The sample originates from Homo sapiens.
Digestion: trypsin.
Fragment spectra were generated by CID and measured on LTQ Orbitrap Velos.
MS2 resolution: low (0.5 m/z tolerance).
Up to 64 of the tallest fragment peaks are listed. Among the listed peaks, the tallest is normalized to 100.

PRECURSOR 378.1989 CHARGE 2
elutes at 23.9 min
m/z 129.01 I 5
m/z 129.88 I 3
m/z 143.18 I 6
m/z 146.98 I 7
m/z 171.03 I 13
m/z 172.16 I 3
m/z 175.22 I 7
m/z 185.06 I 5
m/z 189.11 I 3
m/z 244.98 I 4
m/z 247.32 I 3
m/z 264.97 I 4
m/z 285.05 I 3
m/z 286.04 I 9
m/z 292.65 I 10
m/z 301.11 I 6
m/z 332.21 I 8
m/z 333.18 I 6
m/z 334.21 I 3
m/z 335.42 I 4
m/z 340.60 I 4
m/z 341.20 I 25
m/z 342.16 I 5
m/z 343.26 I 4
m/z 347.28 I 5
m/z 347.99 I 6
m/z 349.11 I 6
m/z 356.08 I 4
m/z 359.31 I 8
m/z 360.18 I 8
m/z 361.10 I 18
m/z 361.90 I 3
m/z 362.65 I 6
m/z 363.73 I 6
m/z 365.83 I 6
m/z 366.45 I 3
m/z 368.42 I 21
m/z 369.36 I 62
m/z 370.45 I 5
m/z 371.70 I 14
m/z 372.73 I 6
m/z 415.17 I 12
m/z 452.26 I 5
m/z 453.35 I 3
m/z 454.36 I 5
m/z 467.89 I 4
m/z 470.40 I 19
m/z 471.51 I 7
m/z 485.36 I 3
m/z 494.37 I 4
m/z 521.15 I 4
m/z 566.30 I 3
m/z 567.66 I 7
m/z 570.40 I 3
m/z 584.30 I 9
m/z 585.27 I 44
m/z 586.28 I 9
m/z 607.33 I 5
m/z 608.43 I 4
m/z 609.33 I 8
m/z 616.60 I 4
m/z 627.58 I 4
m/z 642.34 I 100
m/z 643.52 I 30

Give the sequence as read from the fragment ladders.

Given a precursor m/z of 378.1989 and a charge of 2+, the neutral mass equals 754.383 Da.

The y ions, taken from the C-terminus, build up from water plus a proton (19.018):
y1 146.98: +127.96 = K/Q
y3 341.20: +194.22 = a gap consistent with G + H, or P + P
y4 470.40: +129.20 = E
y5 585.27: +114.87 = D
y6 642.34: +57.07 = G
Last y ion to whole peptide (MH+): 113.05 = L/I

b series (read from the N-terminus; start 1.007, a proton):
b2 171.03: +170.02 = a gap consistent with A + V, or G + L/I
b3 286.04: +115.01 = D
b4 415.17: +129.13 = E
b6 609.33: +194.16 = a gap consistent with G + H, or P + P
Final b -> MH+ less water: 128.05 = K/Q

Combined: LGDE{194.16}(K/Q). These steps give only the mass of each gap. L = Leu or Ile.

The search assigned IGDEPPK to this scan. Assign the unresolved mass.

- PP: calculated 194.106, observed 194.16
Total: 754.386 Da calculated, 754.383 Da from the precursor.

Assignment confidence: 98%
Peak assignments: 146.98 -> y1, 341.20 -> y3, 470.40 -> y4, 585.27 -> y5, 642.34 -> y6, 171.03 -> b2, 286.04 -> b3, 415.17 -> b4, 609.33 -> b6, 452.26 -> y4-H2O, 143.18 -> a2, 369.36 -> parent-H2O 2+, 471.51 -> y4 isotope, 586.28 -> y5 isotope, 643.52 -> y6 isotope